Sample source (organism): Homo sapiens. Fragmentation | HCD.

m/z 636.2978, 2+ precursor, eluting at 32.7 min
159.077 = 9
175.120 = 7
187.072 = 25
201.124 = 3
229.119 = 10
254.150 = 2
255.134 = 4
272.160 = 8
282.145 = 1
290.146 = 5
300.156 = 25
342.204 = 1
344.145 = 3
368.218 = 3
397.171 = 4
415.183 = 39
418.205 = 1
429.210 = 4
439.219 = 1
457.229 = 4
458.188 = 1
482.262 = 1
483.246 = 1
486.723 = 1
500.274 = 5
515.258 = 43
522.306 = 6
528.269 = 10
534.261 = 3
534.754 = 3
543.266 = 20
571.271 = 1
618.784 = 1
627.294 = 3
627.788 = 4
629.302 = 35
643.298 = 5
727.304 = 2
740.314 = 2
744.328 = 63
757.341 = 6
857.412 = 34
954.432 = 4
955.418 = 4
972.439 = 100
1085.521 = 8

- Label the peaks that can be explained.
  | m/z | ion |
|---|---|
| 175.120 | y_1+ |
| 290.146 | y_2+ |
| 418.205 | y_3+ |
| 515.258 | y_4+ |
| 629.302 | y_5+ |
| 744.328 | y_6+ |
| 857.412 | y_7+ |
| 429.210 | y_7++ |
| 972.439 | y_8+ |
| 486.723 | y_8++ |
| 1085.521 | y_9+ |
| 543.266 | y_9++ |
| 187.072 | b_2+ |
| 300.156 | b_3+ |
| 415.183 | b_4+ |
| 528.269 | b_5+ |
| 643.298 | b_6+ |
| 757.341 | b_7+ |
| 727.304 | y_6-NH3+ |
| 954.432 | y_8-H2O+ |
| 955.418 | y_8-NH3+ |
| 534.261 | y_9-H2O++ |
| 534.754 | y_9-NH3++ |
| 282.145 | b_3-H2O+ |
| 397.171 | b_4-H2O+ |
| 740.314 | b_7-NH3+ |
| 159.077 | a_2+ |
| 272.160 | a_3+ |
| 500.274 | a_5+ |
| 627.294 | precursor-H2O++ |
| 627.788 | precursor-NH3++ |
| 201.124 | int(ID-CO) |
| 229.119 | int(ID) |
| 342.204 | int(IDL) |
| 344.145 | int(DLD) |
| 457.229 | int(IDLD) |
| 458.188 | int(DLDN) |

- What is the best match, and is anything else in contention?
  DAIDLDNPQDR (confidence 0.99)

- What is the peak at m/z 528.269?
  The peak at m/z 528.269 is b_5+: the first 5 residues (DAIDL), charge 1+.